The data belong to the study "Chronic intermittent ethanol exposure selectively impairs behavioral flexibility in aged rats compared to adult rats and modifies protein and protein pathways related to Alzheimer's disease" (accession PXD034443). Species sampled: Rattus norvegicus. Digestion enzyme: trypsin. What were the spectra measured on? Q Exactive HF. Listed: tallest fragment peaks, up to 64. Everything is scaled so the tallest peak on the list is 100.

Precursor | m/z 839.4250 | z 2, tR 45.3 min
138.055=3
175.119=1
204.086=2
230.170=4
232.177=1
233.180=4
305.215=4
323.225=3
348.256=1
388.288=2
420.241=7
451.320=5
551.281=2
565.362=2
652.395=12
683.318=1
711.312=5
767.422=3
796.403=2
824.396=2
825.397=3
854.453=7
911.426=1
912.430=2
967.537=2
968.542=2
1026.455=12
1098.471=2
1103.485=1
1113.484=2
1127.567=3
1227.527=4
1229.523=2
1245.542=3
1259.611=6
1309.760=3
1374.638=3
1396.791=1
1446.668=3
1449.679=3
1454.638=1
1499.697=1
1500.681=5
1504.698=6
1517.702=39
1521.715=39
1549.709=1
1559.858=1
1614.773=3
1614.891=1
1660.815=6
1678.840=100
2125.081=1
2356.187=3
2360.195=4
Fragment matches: y1 at 451.320; y2 at 565.362; y3 at 652.395; y4 at 767.422; y5 at 854.453; y6 at 967.537; y7 at 1127.567; b1 at 420.241; b2 at 551.281; b3 at 711.312; b4 at 824.396; b5 at 911.426; b6 at 1026.455; b7 at 1113.484; b8 at 1227.527; a3 at 683.318; a4 at 796.403; cleaved tag at 305.215
Proposed sequence: [TMTpro]-DMC[Carbamidomethyl]LSDSNK[TMTpro] 99%
Modified residues: a TMTpro tag on the N-terminus, carbamidomethylation on C3 and a TMTpro tag on K9 | Chemical formula: C56[13C]14H118N14[15N]4O24S2 | Calculated mass: 1676.8359 Da | Precursor error: -0.3 ppm | Cleavages seen: 8 of 8 | From protein: Synaptic vesicle glycoprotein 2A (Sv2a, Q02563) | Position in protein: 196-204 | Precursor neutral mass: 1676.835 Da